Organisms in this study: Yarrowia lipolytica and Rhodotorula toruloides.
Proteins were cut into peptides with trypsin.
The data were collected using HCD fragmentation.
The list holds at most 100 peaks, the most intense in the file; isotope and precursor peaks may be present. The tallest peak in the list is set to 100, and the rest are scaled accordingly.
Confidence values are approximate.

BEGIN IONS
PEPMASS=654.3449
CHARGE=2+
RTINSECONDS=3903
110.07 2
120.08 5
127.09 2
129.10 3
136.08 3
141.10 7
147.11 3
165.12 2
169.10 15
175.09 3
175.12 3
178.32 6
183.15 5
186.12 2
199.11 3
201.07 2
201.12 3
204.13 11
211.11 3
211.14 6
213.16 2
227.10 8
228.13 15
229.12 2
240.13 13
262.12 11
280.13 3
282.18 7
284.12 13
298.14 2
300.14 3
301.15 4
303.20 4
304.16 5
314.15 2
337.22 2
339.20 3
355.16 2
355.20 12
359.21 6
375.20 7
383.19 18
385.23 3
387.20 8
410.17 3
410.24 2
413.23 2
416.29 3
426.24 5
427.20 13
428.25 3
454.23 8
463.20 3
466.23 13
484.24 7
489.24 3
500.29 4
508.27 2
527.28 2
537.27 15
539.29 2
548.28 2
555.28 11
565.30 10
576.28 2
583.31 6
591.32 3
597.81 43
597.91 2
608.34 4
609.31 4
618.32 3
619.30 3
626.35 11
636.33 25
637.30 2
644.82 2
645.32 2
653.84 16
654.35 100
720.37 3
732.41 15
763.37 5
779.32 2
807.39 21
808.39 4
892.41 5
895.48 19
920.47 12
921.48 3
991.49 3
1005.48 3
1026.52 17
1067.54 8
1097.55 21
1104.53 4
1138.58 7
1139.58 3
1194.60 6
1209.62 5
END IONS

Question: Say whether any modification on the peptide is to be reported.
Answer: None.

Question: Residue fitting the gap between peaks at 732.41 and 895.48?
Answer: The gap comes to 163.07. The residue that fits is tyrosine (Y), residue mass 163.06.

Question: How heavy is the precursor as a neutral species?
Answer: 1306.675 Da, found by subtracting 1.00728 from the m/z and multiplying the difference by 2.

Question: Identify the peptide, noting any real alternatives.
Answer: LPAMYGQMLVGK
Confidence: 99%
Also possible: none close

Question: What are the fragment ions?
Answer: 129.10 y1-H2O, 136.08 Y immonium, 147.11 y1, 183.15 a2, 186.12 y2-H2O, 204.13 y2, 211.14 b2, 282.18 b3, 300.14 internal-PAM, 303.20 y3, 385.23 a4, 413.23 b4, 416.29 y4, 463.20 internal-PAMY, 576.28 b5, 597.81 y11++, 654.35 prec++, 732.41 y7, 892.41 b8, 895.48 y8, 1005.48 b9, 1026.52 y9, 1097.55 y10, 1194.60 y11

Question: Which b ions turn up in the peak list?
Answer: b2, b3, b4, b5, b8 and b9.

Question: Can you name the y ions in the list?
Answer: y1, y2, y3, y4, y7, y8, y9, y10 and y11.